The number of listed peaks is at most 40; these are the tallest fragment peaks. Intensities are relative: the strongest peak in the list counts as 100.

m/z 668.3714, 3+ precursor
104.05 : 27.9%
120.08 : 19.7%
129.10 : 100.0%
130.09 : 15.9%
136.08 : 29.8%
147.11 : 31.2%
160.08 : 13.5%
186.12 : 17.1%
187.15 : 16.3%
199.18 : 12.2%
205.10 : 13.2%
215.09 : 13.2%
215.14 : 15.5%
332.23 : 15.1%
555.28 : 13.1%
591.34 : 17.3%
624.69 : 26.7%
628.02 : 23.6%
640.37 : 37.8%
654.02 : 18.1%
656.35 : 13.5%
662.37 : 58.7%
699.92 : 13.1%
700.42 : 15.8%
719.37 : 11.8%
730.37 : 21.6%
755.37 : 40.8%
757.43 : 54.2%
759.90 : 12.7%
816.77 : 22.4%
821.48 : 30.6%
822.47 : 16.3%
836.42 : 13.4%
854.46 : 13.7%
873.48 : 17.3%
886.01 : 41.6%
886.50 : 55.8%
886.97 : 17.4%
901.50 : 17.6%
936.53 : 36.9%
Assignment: MTEKDVVERLEEIVGKK (very strong)
Modifications: none | Chemical formula: C86H151N23O29S | Mass error: +7.7 ppm | Share of listed intensity explained: 53% | Cleavages seen: 8 of 16 | Protein: CO dehydrogenase flavoprotein-like, FAD-binding, subdomain 2 (DEACI_0105, A0A8S0WDR4) | Observed mass: 2002.092 Da | Order taken from the database: V6-E12, I13-V14, G15-K16
Peak labels: y1 = 147.11; y3 = 332.23; y12++ = 699.92; y13++ = 757.43; y14++ = 821.48; y15++ = 886.01; y16++ = 936.53; y16+++ = 624.69; b12++ = 730.37; b14++ = 836.42; y1-H2O = 129.10; y1-NH3 = 130.09; b2-H2O = 215.09; a2 = 205.10; precursor-H2O+++ = 662.37; imm M = 104.05; y12++ M+1 = 700.42

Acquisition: Sample origin: Acididesulfobacillus acetoxydans. Recorded for this sample: strain: DSM 29876; material: cells; medium: anoxic basal medium with glycerol and yeast extract; time: mid-exponential phase; treatment: nitrate as electron acceptor (20 mM nitrate). Proteins were cut into peptides with trypsin. How were the spectra acquired? On Orbitrap Exploris 480, using HCD.